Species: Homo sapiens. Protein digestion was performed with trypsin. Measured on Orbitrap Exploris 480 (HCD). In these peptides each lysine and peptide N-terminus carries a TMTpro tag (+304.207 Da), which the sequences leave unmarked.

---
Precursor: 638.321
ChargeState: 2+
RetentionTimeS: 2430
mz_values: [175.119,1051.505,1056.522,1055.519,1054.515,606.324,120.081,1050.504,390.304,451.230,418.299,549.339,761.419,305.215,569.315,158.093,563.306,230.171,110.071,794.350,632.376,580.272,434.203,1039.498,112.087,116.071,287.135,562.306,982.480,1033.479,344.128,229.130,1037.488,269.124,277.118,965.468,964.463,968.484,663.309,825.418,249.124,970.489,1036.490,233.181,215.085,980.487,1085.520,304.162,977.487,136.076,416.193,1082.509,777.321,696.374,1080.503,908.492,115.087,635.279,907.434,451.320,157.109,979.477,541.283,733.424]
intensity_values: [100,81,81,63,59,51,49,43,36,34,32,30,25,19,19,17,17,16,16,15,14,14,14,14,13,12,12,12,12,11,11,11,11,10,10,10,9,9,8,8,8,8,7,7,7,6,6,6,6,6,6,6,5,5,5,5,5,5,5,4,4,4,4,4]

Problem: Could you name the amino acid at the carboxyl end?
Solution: R, that is, arginine.

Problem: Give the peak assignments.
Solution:
175.119: y(1)
304.162: y(2)
451.230: y(3)
580.272: y(4)
418.299: b(1)
549.339: b(2)
696.374: b(3)
825.418: b(4)
157.109: y(1)-H2O
158.093: y(1)-NH3
287.135: y(2)-NH3
434.203: y(3)-NH3
663.309: y(5)-CH4SO
794.350: y(6)-CH4SO
632.376: b(3)-CH4SO
761.419: b(4)-CH4SO
908.492: b(5)-CH4SO
390.304: a(1)
606.324: p-CH4SO++
112.087: Imm-R-NH3
120.081: Imm-F
305.215: cleaved tag

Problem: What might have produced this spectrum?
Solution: IMM[Oxidation]EFER (95%)